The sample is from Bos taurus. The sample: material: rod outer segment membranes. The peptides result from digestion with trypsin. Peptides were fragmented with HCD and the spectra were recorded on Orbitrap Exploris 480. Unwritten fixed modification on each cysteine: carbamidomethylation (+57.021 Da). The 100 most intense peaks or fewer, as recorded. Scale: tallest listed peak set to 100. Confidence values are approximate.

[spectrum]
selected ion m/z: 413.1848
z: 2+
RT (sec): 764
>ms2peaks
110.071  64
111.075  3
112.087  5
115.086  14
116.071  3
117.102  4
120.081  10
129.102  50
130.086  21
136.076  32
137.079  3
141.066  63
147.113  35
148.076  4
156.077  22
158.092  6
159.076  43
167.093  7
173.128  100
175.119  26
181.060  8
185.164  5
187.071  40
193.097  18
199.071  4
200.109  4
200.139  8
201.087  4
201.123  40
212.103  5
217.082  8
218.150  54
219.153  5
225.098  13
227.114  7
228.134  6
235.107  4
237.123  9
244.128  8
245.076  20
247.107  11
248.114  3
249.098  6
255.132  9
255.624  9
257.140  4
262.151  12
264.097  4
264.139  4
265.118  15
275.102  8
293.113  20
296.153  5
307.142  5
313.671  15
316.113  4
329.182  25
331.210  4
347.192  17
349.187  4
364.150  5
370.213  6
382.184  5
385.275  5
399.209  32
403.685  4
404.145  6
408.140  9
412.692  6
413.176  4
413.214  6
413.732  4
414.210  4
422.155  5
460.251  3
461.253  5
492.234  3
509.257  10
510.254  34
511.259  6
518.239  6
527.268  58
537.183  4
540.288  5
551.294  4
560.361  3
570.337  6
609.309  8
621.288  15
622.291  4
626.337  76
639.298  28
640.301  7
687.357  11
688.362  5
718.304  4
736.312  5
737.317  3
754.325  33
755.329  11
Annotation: 147.113 y1, 218.150 y2, 347.192 y3, 510.254 y4, 639.298 y5, 754.325 y6, 187.071 b2, 316.113 b3, 129.102 y1-18, 130.086 y1-17, 200.139 y2-18, 201.123 y2-17, 329.182 y3-18, 621.288 y5-18, 736.312 y6-18, 159.076 a2, 364.150 YEA internal, 404.145 EYE-18 internal, 408.140 DEY internal, 422.155 EYE internal, 537.183 DEYE internal, 136.076 immonium Y, 137.079 immonium Y isotope, 219.153 y2 isotope, 511.259 y4 isotope, 622.291 y5-18 isotope, 640.301 y5 isotope, 737.317 y6-18 isotope, 755.329 y6 isotope
What it could be: {"ADEYEAK": "high, 99%"}
Monoisotopic mass: 824.3552 Da
Intensity explained: 39%
Backbone bonds with an ion: 6 of 6
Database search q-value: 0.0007
Organism: Bos taurus
Precursor neutral mass: 824.355 Da
Termini: one end was not made by the enzyme
Order not shown by the fragments: none